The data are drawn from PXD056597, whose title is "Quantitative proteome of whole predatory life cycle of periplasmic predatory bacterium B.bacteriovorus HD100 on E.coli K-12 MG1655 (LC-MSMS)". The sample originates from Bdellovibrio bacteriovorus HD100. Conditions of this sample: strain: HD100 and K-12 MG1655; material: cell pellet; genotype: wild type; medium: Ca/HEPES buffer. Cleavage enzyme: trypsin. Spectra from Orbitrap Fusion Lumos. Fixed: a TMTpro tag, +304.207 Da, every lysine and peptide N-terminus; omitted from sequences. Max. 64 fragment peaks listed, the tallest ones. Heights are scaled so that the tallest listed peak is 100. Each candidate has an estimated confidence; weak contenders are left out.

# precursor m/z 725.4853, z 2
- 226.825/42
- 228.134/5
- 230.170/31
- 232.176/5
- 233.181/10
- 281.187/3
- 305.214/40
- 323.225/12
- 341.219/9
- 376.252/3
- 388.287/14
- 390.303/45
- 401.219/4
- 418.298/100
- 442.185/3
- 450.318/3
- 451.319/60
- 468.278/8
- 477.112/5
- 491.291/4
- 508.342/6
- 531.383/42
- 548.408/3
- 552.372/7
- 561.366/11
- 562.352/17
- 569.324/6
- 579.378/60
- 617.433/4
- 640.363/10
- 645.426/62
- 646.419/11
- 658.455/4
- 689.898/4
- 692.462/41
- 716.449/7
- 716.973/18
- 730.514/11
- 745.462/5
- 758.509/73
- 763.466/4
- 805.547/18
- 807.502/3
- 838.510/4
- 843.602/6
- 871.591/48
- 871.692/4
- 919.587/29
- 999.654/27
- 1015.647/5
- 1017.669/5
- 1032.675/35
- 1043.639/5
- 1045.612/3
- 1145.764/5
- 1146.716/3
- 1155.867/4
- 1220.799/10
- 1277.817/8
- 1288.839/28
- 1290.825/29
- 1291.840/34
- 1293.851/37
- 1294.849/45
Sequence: ILNLIQK - fair, 65%; else LLNLIQK - speculative, 35%
These differ only by I and L, which have the same mass.
Neutral mass: 1448.956 Da
Fragment annotation (top candidate): 451.319: y1 | 579.378: y2 | 692.462: y3 | 805.547: y4 | 919.587: y5 | 1032.675: y6 | 418.298: b1 | 531.383: b2 | 645.426: b3 | 758.509: b4 | 871.591: b5 | 999.654: b6 | 561.366: y2-H2O | 562.352: y2-NH3 | 1015.647: y6-NH3 | 390.303: a1 | 617.433: a3 | 730.514: a4 | 843.602: a5 | 716.973: precursor-NH3 2+ | 228.134: internal LN | 341.219: internal LNL | 305.214: whole tag